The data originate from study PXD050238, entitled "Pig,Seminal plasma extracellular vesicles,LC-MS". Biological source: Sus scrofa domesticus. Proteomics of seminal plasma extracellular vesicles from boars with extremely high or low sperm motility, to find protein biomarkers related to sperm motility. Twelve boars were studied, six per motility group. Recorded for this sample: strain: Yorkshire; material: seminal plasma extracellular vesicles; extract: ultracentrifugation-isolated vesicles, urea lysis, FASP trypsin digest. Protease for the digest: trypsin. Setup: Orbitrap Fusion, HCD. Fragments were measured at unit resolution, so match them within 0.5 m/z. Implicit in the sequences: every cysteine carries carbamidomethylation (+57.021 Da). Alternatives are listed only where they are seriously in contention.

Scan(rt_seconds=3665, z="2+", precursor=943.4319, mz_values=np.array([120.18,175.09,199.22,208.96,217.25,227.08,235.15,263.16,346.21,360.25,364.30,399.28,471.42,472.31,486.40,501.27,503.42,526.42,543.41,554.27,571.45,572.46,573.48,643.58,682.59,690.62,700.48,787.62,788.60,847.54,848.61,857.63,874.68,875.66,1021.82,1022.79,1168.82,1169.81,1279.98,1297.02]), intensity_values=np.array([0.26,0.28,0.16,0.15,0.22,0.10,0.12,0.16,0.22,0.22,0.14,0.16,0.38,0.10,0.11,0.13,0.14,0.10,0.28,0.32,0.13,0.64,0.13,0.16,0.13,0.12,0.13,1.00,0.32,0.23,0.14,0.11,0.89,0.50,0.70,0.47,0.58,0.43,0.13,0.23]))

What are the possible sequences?
EPFDTQFFSPFGSSHR, probability 0.99

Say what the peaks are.
120.18: imm F
175.09: y1
199.22: a2
227.08: b2
346.21: a3
399.28: y3
471.42: b4-H2O
472.31: b4-H2O iso1
486.40: y4
526.42: y5-NH3
543.41: y5
572.46: b5-H2O
573.48: b5-H2O iso1
690.62: y6 or a6
700.48: b6-H2O
787.62: y7
788.60: y7 iso1
847.54: b7-H2O
857.63: y8-NH3
874.68: y8
875.66: y8 iso1
1021.82: y9
1022.79: y9 iso1
1168.82: y10
1169.81: y10 iso1
1297.02: y11

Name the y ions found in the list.
y1, y3, y4, y5, y7, y8, y9, y10 and y11.

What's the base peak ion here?
At m/z 787.62: y7, corresponding to the last 7 residues (PFGSSHR), charge 1+.

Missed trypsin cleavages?
It has none.

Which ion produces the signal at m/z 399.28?
The ion at m/z 399.28 is y3, corresponding to the last 3 residues (SHR), charge 1+.